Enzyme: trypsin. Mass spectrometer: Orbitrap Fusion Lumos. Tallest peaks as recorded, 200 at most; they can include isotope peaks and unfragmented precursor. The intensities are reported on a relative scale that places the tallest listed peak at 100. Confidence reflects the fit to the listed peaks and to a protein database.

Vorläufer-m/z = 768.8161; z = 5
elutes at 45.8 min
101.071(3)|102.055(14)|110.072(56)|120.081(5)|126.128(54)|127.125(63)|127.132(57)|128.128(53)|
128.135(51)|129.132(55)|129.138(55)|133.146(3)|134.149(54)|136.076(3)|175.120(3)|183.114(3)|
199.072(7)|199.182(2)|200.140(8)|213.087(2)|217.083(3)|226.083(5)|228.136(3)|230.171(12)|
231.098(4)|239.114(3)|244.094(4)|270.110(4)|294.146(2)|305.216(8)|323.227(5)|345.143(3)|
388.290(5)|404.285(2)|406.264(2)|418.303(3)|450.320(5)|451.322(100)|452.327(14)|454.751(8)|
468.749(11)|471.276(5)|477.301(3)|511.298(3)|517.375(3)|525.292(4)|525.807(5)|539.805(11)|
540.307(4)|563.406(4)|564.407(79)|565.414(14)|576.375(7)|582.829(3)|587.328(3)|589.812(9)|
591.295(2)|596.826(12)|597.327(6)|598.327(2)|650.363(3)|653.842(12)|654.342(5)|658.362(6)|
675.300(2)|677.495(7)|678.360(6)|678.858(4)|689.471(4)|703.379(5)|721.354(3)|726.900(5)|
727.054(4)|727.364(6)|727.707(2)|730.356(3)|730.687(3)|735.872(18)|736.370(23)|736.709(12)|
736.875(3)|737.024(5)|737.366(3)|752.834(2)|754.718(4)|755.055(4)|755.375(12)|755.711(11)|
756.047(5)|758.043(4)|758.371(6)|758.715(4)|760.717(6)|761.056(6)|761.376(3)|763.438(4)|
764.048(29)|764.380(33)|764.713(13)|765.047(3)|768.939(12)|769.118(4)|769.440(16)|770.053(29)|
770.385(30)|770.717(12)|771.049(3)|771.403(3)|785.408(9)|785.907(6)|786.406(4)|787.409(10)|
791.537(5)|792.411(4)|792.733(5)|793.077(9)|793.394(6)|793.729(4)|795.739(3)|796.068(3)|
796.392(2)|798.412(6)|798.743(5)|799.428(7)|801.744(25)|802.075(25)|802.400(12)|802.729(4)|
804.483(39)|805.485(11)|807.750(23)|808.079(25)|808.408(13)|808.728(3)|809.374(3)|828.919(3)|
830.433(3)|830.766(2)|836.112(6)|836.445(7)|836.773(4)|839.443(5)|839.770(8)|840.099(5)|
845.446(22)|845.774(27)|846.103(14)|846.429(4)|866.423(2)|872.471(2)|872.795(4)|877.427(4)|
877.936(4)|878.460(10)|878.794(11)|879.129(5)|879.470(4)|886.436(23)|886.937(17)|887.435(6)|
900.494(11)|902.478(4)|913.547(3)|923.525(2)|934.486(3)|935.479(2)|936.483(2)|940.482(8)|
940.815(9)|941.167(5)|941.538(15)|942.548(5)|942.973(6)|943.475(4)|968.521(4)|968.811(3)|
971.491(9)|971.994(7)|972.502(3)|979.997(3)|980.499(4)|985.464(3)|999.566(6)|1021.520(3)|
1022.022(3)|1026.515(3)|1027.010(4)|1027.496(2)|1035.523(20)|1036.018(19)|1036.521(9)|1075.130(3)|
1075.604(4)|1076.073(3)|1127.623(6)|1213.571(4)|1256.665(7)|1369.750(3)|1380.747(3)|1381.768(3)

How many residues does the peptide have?
The peptide is 29 residues long.

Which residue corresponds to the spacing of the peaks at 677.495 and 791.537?
The gap comes to 114.042. The residue that fits is asparagine (N), residue mass 114.043.

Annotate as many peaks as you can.
y_1 +K(+304.21) (451.322), y_2 +L (564.407), y_3 +L (677.495), y_4 +N (791.537), b_1 +(+304.21)-T (406.264), b_2 +A (477.301), b_3 +V (576.375), b_5 +ID (804.483), b_6 +H (941.538), b_6 2+ (471.276), b_7 2+ +H (539.805), b_8 2+ +N (596.826), b_9 2+ +Y (678.360), b_10 2+ +D (735.872), b_11 2+ +V (785.408), b_12 2+ +S (828.919), b_13 2+ +D (886.436), b_13 3+ (591.295), b_14 2+ +L (942.973), b_15 2+ +G (971.491), b_16 2+ +Q (1035.523), b_17 3+ +H (736.370), b_19 3+ +TL (807.750), b_20 3+ +I (845.446), b_21 3+ +V (878.460), b_23 3+ +AD (940.482), y_18-NH3 2+ (1127.623), b_6-H2O (923.525), b_10-NH3 2+ (727.364), b_13-H2O 2+ (877.427), b_16-H2O 2+ (1026.515), b_16-NH3 2+ (1027.010), a_6 (913.547), int. DT-H2O (199.072), int. NL-CO (200.140), int. TE-H2O (213.087), int. DT (217.083), int. EN-H2O (226.083), int. NL (228.136), int. TE (231.098), int. HT (239.114), int. EN (244.094), int. TEN (345.143), imm. Q (101.071), imm. E (102.055), imm. H (110.072), imm. Y (136.076), cleaved tag (305.216), reporter ion (126.128), reporter ion (127.125), reporter ion (127.132), reporter ion (128.128), reporter ion (128.135), reporter ion (129.132), reporter ion (129.138), reporter ion (133.146), reporter ion (134.149), y_1 isotope (452.327), b_7 2+ isotope (540.307), y_2 isotope (565.414), b_8 2+ isotope (597.327), b_9 2+ isotope (678.858), b_17 3+ isotope (736.709), b_11 2+ isotope (785.907), b_11 2+ 2nd isotope (786.406), b_5 isotope (805.485), b_19 3+ isotope (808.079), b_19 3+ 2nd isotope (808.408), b_20 3+ isotope (845.774), b_20 3+ 2nd isotope (846.103), b_21 3+ isotope (878.794), b_21 3+ 2nd isotope (879.129), b_21 3+ 3rd isotope (879.470), b_13 2+ isotope (886.937), b_13 2+ 2nd isotope (887.435), b_23 3+ isotope (940.815), b_6 isotope (942.548), b_14 2+ isotope (943.475), b_15 2+ isotope (971.994), b_15 2+ 2nd isotope (972.502), b_16 2+ isotope (1036.018), b_16 2+ 2nd isotope (1036.521)

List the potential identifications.
(+304.21)-TAVIDHHNYDVSDLGQHTLIVADTENLLK(+304.21) (prob. 0.99)